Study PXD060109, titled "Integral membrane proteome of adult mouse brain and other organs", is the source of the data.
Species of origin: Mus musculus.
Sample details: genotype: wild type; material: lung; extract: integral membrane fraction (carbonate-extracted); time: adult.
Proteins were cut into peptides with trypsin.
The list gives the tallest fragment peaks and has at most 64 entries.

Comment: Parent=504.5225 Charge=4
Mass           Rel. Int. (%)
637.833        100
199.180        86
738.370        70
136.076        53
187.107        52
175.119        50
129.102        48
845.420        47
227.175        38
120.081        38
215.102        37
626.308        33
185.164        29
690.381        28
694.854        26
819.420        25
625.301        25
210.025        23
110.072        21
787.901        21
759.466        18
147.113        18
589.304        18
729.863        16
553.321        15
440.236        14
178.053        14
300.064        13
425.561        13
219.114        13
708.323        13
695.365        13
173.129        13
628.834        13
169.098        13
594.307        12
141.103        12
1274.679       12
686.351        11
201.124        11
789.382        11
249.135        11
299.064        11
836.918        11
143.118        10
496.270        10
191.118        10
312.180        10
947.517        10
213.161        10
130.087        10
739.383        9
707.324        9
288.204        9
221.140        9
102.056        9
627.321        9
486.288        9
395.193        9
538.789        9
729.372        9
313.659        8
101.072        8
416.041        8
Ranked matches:
* ILVDVSNPTEKEHLQHR	0.99
Modified residues: none; Molecular formula: C87H143N27O28; Theoretical neutral mass: 2014.0596 Da; Explained intensity: 60%; Bonds covered: 15 of 16; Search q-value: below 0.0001; Organism: Mus musculus; Neutral mass: 2014.061 Da; Residues whose order the peaks leave open: none
Identified fragments: 101.072 = Imm-Q, 102.056 = Imm-E, 110.072 = Imm-H, 169.098 = internal VS-H2O, 175.119 = y1, 185.164 = internal LV-CO, 187.107 = internal VS, 199.180 = a2, 213.161 = internal LV, 215.102 = internal VD, 227.175 = b2, 312.180 = y2, 425.561 = y10^3+, 440.236 = y3, 538.789 = y8^2+, 553.321 = y4, 589.304 = y9^2+, 628.834 = y10-H2O^2+, 637.833 = y10^2+, 686.351 = y11-NH3^2+, 690.381 = y5, 694.854 = y11^2+, 729.372 = y12-H2O^2+, 729.863 = y12-NH3^2+, 738.370 = y12^2+, 787.901 = y13^2+, 819.420 = y6, 845.420 = y14^2+, 947.517 = y7